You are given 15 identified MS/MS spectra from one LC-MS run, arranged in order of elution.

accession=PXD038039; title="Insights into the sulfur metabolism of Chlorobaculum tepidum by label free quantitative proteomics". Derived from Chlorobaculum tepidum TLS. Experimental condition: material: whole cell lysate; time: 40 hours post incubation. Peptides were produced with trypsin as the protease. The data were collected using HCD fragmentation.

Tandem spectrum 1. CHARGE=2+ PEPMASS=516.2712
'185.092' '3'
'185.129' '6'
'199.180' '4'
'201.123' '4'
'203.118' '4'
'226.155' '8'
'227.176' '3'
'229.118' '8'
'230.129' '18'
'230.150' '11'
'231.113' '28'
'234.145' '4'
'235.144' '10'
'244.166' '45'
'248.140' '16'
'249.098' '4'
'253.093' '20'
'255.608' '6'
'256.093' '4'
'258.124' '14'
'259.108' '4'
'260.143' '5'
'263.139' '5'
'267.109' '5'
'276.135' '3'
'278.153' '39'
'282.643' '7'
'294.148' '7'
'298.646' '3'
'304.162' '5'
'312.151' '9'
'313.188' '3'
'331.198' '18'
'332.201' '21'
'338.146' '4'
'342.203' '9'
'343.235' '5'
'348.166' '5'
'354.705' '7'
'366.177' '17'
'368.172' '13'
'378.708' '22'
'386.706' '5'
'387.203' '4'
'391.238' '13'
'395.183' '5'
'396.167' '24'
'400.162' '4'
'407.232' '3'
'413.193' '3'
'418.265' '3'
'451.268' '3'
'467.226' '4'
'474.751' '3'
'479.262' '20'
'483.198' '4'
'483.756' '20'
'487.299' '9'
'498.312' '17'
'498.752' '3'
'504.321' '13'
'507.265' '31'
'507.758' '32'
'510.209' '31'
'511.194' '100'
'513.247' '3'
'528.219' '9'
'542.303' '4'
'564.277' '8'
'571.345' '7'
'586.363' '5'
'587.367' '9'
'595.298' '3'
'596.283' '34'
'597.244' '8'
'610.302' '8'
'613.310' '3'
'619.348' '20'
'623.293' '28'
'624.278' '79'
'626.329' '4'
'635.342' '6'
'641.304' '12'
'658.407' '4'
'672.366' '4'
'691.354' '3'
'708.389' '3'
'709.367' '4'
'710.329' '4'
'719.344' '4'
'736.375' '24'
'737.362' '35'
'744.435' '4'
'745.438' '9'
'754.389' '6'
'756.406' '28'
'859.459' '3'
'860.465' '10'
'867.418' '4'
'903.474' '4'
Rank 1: QFHDILMK [0.99]
PTMs: none | Protein match: Bacteriochlorophyll a protein (fmoA, Q46393) | Protein positions: 144-151
Peak assignments: {"b4-NH3": 511.194, "b5-NH3": 624.278, "y2": 278.153, "b6-NH3": 737.362, "parent-NH3 2+": 507.758, "b4-H2O": 510.209, "parent-H2O 2+": 507.265, "y6": 756.406, "b5-H2O": 623.293, "b3-NH3": 396.167, "b6-H2O": 736.375, "y6 2+": 378.708, "internal-HD": 253.093, "internal-HDIL": 479.262, "y5": 619.348, "internal-HDI": 366.177, "a2": 248.140, "b2-H2O": 258.124, "y4": 504.321, "y3": 391.238, "b5": 641.304, "y4-NH3": 487.299, "internal-DIL": 342.203, "b5-H2O 2+": 312.151, "b4": 528.219, "internal-DI": 229.118, "b4-H2O 2+": 255.608, "b6": 754.389, "y2-H2O": 260.143, "b3-H2O": 395.183, "y7": 903.474, "b2-NH3": 259.108, "b7-H2O": 867.418, "internal-IL-CO": 199.180, "internal-DI-CO": 201.123, "internal-FHD": 400.162, "internal-IL": 227.176, "a5": 613.310, "internal-FHDI": 513.247, "b3": 413.193, "b2": 276.135}

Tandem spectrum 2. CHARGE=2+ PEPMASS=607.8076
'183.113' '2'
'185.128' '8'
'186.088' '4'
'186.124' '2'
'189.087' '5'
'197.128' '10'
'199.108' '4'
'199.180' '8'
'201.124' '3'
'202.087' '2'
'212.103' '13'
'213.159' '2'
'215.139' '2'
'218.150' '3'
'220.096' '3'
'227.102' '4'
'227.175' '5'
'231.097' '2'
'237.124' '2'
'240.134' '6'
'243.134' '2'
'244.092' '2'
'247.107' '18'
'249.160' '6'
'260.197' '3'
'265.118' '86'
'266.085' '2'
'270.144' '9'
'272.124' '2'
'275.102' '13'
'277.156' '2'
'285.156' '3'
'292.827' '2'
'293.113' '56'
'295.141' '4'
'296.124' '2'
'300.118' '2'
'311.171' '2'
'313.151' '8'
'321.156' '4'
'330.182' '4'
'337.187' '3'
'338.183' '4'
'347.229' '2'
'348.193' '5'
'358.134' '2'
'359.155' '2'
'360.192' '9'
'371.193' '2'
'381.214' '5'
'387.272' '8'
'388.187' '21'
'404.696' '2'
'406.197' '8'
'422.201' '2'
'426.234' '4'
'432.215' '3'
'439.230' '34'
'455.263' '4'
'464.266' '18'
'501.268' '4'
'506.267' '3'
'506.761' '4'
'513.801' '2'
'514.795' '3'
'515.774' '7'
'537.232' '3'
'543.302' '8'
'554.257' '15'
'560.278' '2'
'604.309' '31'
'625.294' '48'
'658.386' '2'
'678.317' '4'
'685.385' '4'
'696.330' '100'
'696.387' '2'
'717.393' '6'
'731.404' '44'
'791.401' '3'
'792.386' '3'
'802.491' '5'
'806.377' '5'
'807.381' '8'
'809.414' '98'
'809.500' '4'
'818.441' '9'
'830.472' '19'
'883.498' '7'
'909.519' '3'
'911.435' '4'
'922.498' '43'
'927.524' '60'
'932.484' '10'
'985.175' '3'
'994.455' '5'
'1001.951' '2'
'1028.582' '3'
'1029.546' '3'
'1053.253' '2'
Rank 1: EYILAADTYR [0.99]
PTMs: none | Protein match: Outer membrane lipoprotein BamD-like domain-containing protein (CT0017, Q8KGF1) | Protein positions: 167-176
Peak assignments: {"y6": 696.330, "y7": 809.414, "a2": 265.118, "b2": 293.113, "y5": 625.294, "y8": 922.498, "y3": 439.230, "b3-H2O": 388.187, "y4": 554.257, "b2-H2O": 275.102, "internal-IL-CO": 199.180, "y5 2+": 313.151, "internal-LA": 185.128, "b3": 406.197, "internal-YI-CO": 249.160, "internal-IL": 227.175, "y2-NH3": 321.156, "y2": 338.183, "b4-H2O": 501.268, "y6-H2O": 678.317, "y7-NH3": 792.386, "y7-H2O": 791.401, "y4-NH3": 537.232, "y3-NH3": 422.201, "internal-AADT": 359.155, "internal-LAAD": 371.193, "internal-YI": 277.156}
Probable co-eluting peptide: STVPVGTADLVR, charge 2, m/z 607.84; its peaks: b2 189.087, y3 387.272, y7 731.404, y8 830.472, y9 927.524

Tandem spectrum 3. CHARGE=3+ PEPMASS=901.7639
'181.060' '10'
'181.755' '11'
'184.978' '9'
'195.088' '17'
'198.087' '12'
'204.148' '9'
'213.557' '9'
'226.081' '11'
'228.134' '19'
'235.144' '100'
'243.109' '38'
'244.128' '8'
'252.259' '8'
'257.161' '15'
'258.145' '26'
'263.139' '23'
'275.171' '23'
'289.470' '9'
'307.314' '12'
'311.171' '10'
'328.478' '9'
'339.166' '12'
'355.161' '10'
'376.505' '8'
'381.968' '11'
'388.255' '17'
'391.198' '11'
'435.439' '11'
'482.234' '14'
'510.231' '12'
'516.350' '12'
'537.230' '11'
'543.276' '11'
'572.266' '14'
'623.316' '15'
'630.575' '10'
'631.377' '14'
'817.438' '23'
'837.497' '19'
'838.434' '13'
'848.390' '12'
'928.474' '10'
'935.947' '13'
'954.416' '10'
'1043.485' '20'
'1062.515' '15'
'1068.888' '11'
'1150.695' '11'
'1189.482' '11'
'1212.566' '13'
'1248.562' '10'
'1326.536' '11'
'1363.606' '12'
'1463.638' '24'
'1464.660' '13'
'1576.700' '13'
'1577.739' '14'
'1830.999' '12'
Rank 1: YVQNITDVGHLTDDADEGEDKIQK [0.90]
PTMs: none | Protein match: Cysteine--tRNA ligase (cysS, Q8KAK2) | Protein positions: 69-92
Peak assignments: {"a2": 235.144, "y2-NH3": 258.145, "y13": 1463.638, "b2": 263.139, "y2": 275.171, "y7": 817.438, "y19 2+": 1043.485, "y3": 388.255, "y2-H2O": 257.161, "y5": 631.377, "y22-NH3 2+": 1212.566, "y4": 516.350, "y15-H2O 2+": 848.390, "b3": 391.198, "y8-H2O": 928.474}

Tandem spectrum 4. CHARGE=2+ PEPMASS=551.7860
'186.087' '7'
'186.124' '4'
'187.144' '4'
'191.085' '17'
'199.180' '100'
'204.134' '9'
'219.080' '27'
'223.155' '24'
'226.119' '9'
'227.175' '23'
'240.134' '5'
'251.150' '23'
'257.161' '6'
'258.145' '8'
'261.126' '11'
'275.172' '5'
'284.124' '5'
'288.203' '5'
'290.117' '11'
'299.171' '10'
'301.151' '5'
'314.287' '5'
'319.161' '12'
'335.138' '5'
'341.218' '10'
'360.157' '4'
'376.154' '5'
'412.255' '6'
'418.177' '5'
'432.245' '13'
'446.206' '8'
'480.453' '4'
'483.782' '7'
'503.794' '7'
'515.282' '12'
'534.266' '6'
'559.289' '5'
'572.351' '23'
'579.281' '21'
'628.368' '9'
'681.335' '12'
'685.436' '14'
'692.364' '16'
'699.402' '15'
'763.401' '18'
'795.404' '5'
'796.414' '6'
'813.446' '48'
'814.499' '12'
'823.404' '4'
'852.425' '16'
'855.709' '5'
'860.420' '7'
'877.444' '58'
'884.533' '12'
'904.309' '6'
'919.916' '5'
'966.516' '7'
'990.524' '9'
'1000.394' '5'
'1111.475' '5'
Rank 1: HLGPEFFQK [0.90]
PTMs: none | Protein match: AB hydrolase-1 domain-containing protein (CT1178.1, Q4W546) | Protein positions: 141-149
Peak assignments: {"a2": 223.155, "b2": 251.150, "y7": 852.425, "b6": 681.335, "y2-NH3": 258.145, "b5": 534.266, "y2-H2O": 257.161, "y6": 795.404, "y2": 275.172}
Probable co-eluting peptide: LINAIM[Oxidation]LDGK, charge 2, m/z 552.31; its peaks: y2 204.134, b2 227.175, y3 319.161, b3 341.218, b4 412.255, y4 432.245, y5 579.281, y6 692.364, y7 763.401, y8 877.444, y9 990.524

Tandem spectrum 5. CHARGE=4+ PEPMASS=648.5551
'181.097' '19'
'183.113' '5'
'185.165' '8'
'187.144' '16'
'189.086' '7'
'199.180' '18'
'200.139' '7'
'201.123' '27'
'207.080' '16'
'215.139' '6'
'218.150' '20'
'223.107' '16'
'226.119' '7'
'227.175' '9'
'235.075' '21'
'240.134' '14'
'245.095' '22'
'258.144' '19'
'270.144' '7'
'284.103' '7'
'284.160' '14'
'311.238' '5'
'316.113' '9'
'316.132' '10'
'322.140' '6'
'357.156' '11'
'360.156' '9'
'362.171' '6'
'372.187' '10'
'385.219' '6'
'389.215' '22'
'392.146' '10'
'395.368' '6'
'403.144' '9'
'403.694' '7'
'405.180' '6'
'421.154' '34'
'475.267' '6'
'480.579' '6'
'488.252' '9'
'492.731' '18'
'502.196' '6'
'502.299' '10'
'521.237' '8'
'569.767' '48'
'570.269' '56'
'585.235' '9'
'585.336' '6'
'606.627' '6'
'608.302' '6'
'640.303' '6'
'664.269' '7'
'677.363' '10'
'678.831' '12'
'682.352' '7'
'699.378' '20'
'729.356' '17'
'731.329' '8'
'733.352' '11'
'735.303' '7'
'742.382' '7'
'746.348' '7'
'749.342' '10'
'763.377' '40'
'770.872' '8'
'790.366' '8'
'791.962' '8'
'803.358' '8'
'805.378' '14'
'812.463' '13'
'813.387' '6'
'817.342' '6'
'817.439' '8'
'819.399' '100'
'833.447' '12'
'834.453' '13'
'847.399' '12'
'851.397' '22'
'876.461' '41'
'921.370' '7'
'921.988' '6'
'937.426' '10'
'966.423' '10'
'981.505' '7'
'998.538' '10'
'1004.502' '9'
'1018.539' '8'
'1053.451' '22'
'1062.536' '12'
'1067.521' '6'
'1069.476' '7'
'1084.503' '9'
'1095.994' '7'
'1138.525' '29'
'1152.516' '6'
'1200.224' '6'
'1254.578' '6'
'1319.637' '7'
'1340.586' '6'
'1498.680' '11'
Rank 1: LSTVSYGEEKPFDPGHNEEAWAK [0.99]
PTMs: none | Protein match: Peptidoglycan-associated lipoprotein (pal, Q8KEP8) | Protein positions: 139-161
Peak assignments: {"y10 2+ M+1": 570.269, "y10 2+": 569.767, "y10": 1138.525, "b2": 201.123, "y2": 218.150, "y8 2+": 492.731, "b3-H2O": 284.160, "y7": 847.399, "y6": 733.352, "y13 2+": 749.342, "internal-GEE": 316.113, "internal-PFD": 360.156, "internal-KPFD": 488.252, "y9 2+": 521.237, "internal-PGHNEE": 664.269, "y19 2+": 1095.994, "y2-H2O": 200.139, "y14 2+": 813.387, "y4": 475.267, "b2-H2O": 183.113}
Probable co-eluting peptide: M[Oxidation]SWLNM[Oxidation]LNQK, charge 2, m/z 648.81; its peaks: b2 235.075, y3 389.215, b3 421.154, y4 502.299, y6 763.377, y7 876.461, y8 1062.536

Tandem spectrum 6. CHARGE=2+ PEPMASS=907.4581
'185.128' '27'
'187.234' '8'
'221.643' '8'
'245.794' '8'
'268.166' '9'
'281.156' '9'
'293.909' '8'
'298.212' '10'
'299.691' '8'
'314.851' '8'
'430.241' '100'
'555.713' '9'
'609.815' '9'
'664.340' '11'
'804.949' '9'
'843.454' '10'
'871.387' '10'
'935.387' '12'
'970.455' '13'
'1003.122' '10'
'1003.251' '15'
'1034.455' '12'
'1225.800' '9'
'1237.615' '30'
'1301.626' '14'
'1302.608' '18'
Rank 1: ALLAGSPGIVM[Oxidation]QDDPSAR [0.90]
PTMs: oxidation on M11 | Protein match: Aspartate-semialdehyde dehydrogenase (asd, Q8KB62) | Protein positions: 264-281
Peak assignments: {"y4": 430.241, "y12-CH4SO": 1237.615, "b2": 185.128, "y12": 1301.626, "y9-CH4SO": 970.455, "y8": 935.387, "y9": 1034.455, "y8-CH4SO": 871.387, "b3": 298.212, "internal-PGI": 268.166}

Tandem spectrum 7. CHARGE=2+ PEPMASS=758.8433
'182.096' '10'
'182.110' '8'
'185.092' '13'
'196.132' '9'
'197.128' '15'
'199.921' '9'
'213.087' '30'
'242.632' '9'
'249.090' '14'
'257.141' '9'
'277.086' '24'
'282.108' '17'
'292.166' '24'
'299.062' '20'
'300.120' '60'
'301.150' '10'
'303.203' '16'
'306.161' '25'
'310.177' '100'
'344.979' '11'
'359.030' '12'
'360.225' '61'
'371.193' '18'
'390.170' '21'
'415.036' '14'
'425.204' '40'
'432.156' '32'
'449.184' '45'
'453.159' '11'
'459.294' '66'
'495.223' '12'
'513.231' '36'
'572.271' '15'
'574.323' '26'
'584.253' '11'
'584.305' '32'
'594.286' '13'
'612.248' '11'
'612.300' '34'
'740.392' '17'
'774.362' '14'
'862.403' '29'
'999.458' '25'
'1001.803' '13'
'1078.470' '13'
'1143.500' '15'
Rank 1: M[Oxidation]ELQHFFEEYK [0.99]
PTMs: oxidation on M1 | Protein match: inorganic diphosphatase (ppa, Q8KE67) | Protein positions: 93-103
Peak assignments: {"y2": 310.177, "b2-CH4SO": 213.087, "y6": 862.403, "y7": 999.458, "y2-H2O": 292.166, "b2": 277.086, "b3": 390.170, "internal-ELQ": 371.193, "a2": 249.090, "b8": 1078.470}

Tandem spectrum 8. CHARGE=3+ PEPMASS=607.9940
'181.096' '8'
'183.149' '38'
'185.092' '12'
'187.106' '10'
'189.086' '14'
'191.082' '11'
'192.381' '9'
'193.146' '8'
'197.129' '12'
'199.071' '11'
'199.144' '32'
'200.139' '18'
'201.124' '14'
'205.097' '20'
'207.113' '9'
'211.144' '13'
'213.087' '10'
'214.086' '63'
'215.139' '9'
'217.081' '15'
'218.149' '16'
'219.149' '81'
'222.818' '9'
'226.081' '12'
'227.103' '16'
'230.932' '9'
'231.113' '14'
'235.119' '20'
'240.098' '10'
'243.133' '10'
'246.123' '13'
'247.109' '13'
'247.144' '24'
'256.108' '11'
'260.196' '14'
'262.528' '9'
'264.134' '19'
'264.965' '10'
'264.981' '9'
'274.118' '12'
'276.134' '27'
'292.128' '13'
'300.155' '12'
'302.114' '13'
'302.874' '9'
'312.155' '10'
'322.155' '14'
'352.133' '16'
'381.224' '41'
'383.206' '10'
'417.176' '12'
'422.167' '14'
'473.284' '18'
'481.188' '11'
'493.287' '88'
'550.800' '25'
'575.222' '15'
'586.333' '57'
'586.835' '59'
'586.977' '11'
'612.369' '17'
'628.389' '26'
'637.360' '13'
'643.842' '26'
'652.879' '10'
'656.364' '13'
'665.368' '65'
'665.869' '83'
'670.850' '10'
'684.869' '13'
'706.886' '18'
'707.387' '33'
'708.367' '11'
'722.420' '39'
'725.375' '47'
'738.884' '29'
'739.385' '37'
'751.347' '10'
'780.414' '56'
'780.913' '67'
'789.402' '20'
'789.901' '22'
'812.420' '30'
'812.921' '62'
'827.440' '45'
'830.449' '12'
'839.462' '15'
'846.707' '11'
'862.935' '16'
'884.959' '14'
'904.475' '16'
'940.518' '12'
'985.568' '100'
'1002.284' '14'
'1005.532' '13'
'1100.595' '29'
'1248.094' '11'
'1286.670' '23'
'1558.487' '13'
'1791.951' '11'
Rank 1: VVFM[Oxidation]GTPEFAVPSLRR [0.90]
PTMs: oxidation on M4 | Protein match: Methionyl-tRNA formyltransferase (fmt, Q8KCG8) | Protein positions: 5-20
Peak assignments: {"y12 2+ M+1": 665.869, "y12 2+": 665.368, "y10 2+ M+1": 586.835, "y10 2+": 586.333, "y13 2+ M+1": 739.385, "b2": 199.144, "y14 2+": 812.420, "y13 2+": 738.884, "y5": 628.389, "y8 2+": 473.284, "y13-CH4SO 2+": 706.886, "y12-H2O 2+": 656.364}

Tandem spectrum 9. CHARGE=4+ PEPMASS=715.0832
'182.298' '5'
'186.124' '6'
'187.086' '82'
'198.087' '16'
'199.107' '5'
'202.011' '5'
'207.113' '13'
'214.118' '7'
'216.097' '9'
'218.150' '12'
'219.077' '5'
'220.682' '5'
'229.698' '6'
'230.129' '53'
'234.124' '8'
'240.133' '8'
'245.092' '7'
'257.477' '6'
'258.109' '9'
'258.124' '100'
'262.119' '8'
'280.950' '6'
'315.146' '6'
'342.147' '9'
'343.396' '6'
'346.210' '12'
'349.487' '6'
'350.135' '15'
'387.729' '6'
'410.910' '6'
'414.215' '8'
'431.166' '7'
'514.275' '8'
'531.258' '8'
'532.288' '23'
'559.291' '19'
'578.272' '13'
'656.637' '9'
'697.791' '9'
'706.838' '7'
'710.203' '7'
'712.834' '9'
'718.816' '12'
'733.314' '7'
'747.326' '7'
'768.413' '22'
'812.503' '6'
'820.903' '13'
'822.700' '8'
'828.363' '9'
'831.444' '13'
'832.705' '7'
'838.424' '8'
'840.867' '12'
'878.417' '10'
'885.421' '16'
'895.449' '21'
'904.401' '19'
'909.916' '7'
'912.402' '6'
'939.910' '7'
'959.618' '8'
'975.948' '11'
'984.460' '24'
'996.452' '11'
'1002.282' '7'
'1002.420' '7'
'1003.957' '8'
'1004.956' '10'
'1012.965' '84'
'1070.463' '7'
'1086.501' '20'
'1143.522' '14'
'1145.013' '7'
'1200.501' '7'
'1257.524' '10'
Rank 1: AWVGGTNFGPDDYRYQFDHVWQAK [0.99]
PTMs: none | Protein match: Penicillin-binding protein 1 (ponA, Q8KFZ4) | Protein positions: 389-412
Peak assignments: {"b2": 258.124, "y16 2+": 1012.965, "a2": 230.129, "y15 2+": 984.460, "y4": 532.288, "y6": 768.413, "y17 2+": 1086.501, "b23 3+": 904.401, "internal-TN-H2O": 198.087, "y18 2+": 1143.522, "y12 2+": 820.903, "y2": 218.150, "y3": 346.210, "y15-NH3 2+": 975.948, "y13 2+": 878.417, "y15 3+": 656.637, "internal-TN": 216.097, "internal-NF-CO": 234.124, "internal-NF": 262.119, "y16-H2O 2+": 1003.957, "y4-H2O": 514.275, "b4": 414.215, "b12-NH3": 1200.501, "internal-VGG": 214.118, "internal-WQ": 315.146}

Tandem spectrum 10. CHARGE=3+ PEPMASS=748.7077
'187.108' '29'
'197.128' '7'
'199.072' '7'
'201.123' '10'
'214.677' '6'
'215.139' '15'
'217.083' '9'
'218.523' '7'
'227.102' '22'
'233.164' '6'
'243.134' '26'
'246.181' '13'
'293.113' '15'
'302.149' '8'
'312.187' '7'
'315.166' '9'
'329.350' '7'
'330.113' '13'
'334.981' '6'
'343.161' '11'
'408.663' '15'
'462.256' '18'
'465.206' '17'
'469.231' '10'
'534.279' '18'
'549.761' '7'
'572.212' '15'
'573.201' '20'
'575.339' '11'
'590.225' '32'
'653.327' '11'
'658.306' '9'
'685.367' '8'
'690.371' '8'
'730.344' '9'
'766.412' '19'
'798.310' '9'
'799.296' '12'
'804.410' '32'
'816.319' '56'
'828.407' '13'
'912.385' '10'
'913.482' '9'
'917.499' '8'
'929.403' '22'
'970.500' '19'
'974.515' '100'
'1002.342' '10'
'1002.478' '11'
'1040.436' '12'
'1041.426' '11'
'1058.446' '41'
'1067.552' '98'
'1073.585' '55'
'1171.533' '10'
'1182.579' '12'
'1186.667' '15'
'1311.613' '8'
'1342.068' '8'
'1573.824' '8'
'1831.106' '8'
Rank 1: QAM[Oxidation]ENPEIEIVGINDLTDVK [0.99]
PTMs: oxidation on M3 | Protein match: Glyceraldehyde-3-phosphate dehydrogenase (gapA, Q8KCE2) | Protein positions: 21-40
Peak assignments: {"y9": 974.515, "b7": 816.319, "y10": 1073.585, "b9": 1058.446, "b5": 590.225, "y7": 804.410, "internal-EI": 243.134, "b8": 929.403, "internal-PE": 227.102, "b5-NH3": 573.201, "y4": 462.256, "b5-H2O": 572.212, "y11": 1186.667, "internal-LT": 215.139, "b3-NH3": 330.113, "y2": 246.181, "b9-H2O": 1040.436, "b7-NH3": 799.296, "b9-NH3": 1041.426, "internal-IND": 343.161, "y5": 575.339, "b8-NH3": 912.385, "internal-PEIE": 469.231, "b10": 1171.533, "b7-H2O": 798.310, "internal-TD": 217.083, "y6": 690.371, "y8": 917.499, "internal-LT-H2O": 197.128, "internal-TD-H2O": 199.072}

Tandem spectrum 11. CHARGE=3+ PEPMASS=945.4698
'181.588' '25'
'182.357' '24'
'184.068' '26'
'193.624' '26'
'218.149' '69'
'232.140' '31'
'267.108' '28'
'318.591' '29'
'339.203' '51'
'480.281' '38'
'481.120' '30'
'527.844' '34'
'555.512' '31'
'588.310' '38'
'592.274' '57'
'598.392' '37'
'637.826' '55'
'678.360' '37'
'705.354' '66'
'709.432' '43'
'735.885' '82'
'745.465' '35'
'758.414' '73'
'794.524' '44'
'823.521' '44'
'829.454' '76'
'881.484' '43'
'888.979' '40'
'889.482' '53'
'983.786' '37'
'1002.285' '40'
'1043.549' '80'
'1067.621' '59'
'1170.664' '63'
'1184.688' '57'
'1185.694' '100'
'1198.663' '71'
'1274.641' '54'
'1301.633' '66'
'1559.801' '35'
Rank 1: ATGRPLIISTGMSTM[Oxidation]EEVDAAVNELGR [0.85]
PTMs: oxidation on M15 | Protein match: Sialic acid synthase (CT0825, Q8KE65) | Protein positions: 136-162
Peak assignments: {"y10": 1043.549, "y8": 829.454, "y7": 758.414, "b12": 1198.663, "y12": 1301.633, "a12": 1170.664, "b11": 1067.621, "b7": 709.432, "y5": 588.310, "y2": 232.140}

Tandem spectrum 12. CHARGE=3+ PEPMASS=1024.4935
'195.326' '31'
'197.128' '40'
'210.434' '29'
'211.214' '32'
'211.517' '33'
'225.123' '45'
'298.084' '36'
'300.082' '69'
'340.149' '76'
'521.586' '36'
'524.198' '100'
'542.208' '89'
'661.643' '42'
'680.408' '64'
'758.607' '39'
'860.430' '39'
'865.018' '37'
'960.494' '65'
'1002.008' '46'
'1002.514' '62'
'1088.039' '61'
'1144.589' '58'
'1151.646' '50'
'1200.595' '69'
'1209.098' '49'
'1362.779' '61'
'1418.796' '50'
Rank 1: [Gln->pyro-Glu]-QIDDSLELGDYYEEGPIKLDDYLTRK [0.90]
PTMs: cyclisation to pyroglutamate on the N-terminus | Protein match: Transcription termination/antitermination protein NusA (nusA, Q8KFT2) | Protein positions: 103-128
Peak assignments: {"b5-H2O": 524.198, "b5": 542.208, "b3": 340.149, "y5": 680.408, "y16 2+ M+1": 1002.514, "y18 2+": 1088.039, "y12": 1418.796, "y9": 1151.646, "y20 2+": 1209.098, "y16 2+": 1002.008, "b2": 225.123, "a2": 197.128}

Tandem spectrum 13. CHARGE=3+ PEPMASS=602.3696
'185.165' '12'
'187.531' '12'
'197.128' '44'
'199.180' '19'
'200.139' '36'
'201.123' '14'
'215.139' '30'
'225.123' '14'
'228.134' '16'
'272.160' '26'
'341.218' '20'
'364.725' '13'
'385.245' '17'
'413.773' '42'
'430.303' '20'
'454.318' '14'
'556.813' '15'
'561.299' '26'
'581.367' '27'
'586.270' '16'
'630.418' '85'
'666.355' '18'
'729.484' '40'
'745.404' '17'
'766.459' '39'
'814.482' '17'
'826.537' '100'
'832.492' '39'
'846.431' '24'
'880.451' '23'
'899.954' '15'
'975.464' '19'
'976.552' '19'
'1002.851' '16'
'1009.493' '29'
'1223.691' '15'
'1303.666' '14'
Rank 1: LLNKISYFPVSIAIVK [0.90]
PTMs: none | Protein match: Amine oxidase domain-containing protein (CT1357, Q8KCQ6) | Protein positions: 279-294
Peak assignments: {"y8": 826.537, "y6": 630.418, "internal-PV": 197.128, "y8 2+": 413.773, "y7": 729.484, "b7": 832.492, "internal-LN-CO": 200.139, "internal-PVSIAI": 581.367, "internal-SIA": 272.160, "y4": 430.303, "b3": 341.218, "a2": 199.180, "b7-H2O": 814.482, "internal-SIAI": 385.245, "internal-LN": 228.134, "y11": 1223.691, "internal-IS": 201.123}

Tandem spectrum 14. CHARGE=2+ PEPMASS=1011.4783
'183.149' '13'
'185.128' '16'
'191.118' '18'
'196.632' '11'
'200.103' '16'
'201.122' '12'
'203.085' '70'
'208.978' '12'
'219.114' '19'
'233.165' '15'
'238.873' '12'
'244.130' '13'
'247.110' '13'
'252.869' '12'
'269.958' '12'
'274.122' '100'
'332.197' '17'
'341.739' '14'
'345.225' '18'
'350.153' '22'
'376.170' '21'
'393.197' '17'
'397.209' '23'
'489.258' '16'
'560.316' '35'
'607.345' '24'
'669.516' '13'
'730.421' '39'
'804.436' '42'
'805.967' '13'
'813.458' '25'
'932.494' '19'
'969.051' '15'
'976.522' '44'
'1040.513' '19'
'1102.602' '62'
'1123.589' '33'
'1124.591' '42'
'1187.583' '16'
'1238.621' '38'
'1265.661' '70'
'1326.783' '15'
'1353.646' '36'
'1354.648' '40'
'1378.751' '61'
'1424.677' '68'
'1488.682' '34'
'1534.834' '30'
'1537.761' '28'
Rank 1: AMAFLADDFYM[Oxidation]GLSQAVR [0.90]
PTMs: oxidation on M11 | Protein match: Bacteriochlorophyllide d C-20 methyltransferase (bchU, Q8KGE0) | Protein positions: 107-124
Peak assignments: {"b3": 274.122, "b2": 203.085, "y13-CH4SO": 1424.677, "y9-CH4SO": 976.522, "y10-CH4SO M+1": 1124.591, "y12-CH4SO M+1": 1354.648, "y7": 730.421, "y11-CH4SO": 1238.621, "y12-CH4SO": 1353.646, "y5": 560.316, "y13": 1488.682, "y10-CH4SO": 1123.589, "y14-CH4SO": 1537.761, "y8-CH4SO": 813.458, "internal-MAF": 350.153, "y9": 1040.513, "y3": 345.225, "internal-AFL": 332.197, "y10": 1187.583}

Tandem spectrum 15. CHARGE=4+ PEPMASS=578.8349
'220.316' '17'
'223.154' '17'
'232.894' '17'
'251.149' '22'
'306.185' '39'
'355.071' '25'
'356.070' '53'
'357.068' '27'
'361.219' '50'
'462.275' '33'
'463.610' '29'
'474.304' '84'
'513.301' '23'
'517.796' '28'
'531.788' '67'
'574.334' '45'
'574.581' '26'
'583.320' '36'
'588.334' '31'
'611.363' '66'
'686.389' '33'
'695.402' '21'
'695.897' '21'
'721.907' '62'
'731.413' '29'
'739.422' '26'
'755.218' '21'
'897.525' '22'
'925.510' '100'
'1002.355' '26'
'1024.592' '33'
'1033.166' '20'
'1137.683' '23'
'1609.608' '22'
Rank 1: TRDPILASAHIITALQHLVSR [0.99]
PTMs: none | Protein match: Peptidase, M20/M25/M40 family (CT1052, Q8KDJ8) | Protein positions: 220-240
Peak assignments: {"b9": 925.510, "y4": 474.304, "b10 2+": 531.788, "y5": 611.363, "b14-H2O 2+": 721.907, "y3": 361.219, "parent-H2O 4+": 574.334, "y5 2+": 306.185, "b5": 583.320, "b13-H2O 2+": 686.389, "y9": 1024.592, "y8 2+": 462.275, "b11 2+": 588.334, "y6": 739.422, "parent-NH3 4+": 574.581, "y10": 1137.683, "internal-HI": 251.149, "b13 2+": 695.402, "internal-HI-CO": 223.154}